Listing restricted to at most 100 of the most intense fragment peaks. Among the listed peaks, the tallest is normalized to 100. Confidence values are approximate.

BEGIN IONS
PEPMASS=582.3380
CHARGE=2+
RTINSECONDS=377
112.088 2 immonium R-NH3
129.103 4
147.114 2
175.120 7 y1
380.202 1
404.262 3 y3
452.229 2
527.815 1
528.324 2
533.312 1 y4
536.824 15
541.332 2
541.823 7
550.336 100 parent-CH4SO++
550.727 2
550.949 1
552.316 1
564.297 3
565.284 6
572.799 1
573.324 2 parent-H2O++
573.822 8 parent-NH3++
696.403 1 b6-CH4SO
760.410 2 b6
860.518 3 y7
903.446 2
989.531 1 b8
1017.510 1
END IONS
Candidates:
- M(ox)RTLLEKTR	highly likely
Calculated mass: 1162.6492 Da
Precursor mass error: +10.5 ppm
Matched intensity: 71%
Cleavages seen: 4 of 8
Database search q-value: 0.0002
Protein's organism: Acididesulfobacillus acetoxydans
Stretches of unproven order: M1-R2, T3-L5, K7-T8

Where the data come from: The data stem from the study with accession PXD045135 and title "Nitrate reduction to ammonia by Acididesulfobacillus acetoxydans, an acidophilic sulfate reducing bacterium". The sample analysed here came from Acididesulfobacillus acetoxydans. Recorded for this sample: strain: DSM 29876; material: cells; medium: anoxic basal medium with glycerol and yeast extract; time: mid-exponential phase; treatment: sulfate as electron acceptor (20 mM sulfate). Enzyme: trypsin. The spectra come from Orbitrap Exploris 480, and fragmentation was by HCD.